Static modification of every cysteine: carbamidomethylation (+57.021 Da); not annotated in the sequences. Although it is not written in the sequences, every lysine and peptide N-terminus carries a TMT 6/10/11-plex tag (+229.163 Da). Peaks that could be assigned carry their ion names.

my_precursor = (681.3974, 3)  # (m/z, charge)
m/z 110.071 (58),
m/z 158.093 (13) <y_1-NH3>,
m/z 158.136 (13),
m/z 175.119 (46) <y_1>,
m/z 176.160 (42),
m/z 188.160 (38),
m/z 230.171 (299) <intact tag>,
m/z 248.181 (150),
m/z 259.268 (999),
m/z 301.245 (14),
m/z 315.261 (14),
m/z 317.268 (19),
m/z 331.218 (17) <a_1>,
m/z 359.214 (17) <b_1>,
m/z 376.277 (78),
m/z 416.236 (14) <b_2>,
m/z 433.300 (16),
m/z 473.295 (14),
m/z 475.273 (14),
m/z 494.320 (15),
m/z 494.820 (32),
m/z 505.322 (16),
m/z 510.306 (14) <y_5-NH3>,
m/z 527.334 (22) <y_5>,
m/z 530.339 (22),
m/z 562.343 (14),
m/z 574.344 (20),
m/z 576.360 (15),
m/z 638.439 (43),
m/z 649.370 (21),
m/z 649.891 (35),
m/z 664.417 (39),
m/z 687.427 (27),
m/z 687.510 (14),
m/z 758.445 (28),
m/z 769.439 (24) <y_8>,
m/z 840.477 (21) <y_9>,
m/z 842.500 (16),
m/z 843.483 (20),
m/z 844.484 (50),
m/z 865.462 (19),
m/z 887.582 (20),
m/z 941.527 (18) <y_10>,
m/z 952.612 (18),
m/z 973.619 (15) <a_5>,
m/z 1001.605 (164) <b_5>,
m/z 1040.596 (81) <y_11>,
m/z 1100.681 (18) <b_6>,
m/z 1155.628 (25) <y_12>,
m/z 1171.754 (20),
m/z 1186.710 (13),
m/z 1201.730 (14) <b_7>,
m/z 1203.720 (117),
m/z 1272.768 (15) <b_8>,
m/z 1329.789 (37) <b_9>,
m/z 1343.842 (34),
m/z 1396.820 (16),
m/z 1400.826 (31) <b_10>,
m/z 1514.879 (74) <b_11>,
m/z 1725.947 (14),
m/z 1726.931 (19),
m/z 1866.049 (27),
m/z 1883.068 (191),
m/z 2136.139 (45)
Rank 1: EGLKN(+0.98)VTAGANPVGVR via the M+1 peak, 85%
Modified residues: deamidation on N5 | Chemical formula: C83[13C]8H155N23[15N]2O27 | Monoisotopic mass: 2040.1733 Da | Intensity explained: 29% | Precursor neutral mass: 2041.170 Da (M+1 peak)

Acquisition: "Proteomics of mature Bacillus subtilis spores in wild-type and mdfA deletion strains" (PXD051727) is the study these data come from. The sample was taken from Bacillus subtilis PY79. Experimental condition: strain: PY79; material: mature spores; extract: high pH reversed-phase peptide fraction; fraction: 5. Digestion of the proteins employed trypsin. Mass spectrometer: Orbitrap Fusion.